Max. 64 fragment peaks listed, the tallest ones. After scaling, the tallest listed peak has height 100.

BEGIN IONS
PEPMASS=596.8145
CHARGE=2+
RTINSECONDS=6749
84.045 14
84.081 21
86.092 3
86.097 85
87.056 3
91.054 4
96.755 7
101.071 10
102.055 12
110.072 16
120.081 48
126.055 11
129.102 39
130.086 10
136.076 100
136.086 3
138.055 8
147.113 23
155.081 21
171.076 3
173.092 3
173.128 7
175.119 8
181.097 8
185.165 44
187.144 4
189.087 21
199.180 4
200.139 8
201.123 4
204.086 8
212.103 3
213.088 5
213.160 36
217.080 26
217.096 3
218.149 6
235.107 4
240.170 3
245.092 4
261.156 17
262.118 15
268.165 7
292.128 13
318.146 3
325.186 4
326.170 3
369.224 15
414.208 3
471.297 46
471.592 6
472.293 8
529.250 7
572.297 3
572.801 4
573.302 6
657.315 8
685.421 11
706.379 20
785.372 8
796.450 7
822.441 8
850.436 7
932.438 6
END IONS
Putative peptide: SEYQTIPLNK [near certain]
Chemical formula: C53H85N13O18 | Matched intensity: 51% | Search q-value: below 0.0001 | Source protein: MPN domain-containing protein (TRIADDRAFT_27810, B3S1G5) | Position in protein: 212-221
Peaks accounted for: 84.045 [immonium E-H2O]; 84.081 [immonium K-NH3]; 86.097 [immonium L/I]; 87.056 [immonium N]; 101.071 [immonium Q]; 102.055 [immonium E]; 129.102 [y1-H2O]; 130.086 [y1-NH3]; 136.076 [immonium Y]; 147.113 [y1]; 189.087 [a2]; 217.080 [b2]; 261.156 [y2]; 325.186 [int(PLN)]; 471.297 [y4]; 685.421 [y6]; 796.450 [y7-NH3]
Another precursor seems to contribute: FNFQQC[Carbamidomethyl]PPR/2 at m/z 597.28, with 175.119 [y1]; 262.118 [b2]; 369.224 [y3]; 657.315 [y5]; 785.372 [y6]; 932.438 [y7]

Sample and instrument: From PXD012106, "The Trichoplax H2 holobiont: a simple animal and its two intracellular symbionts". Derived from Trichoplax sp. H2. Sample details: material: whole animals. Cleavage enzyme: trypsin. Mass spectrometer: Q Exactive. Fragmentation method: HCD.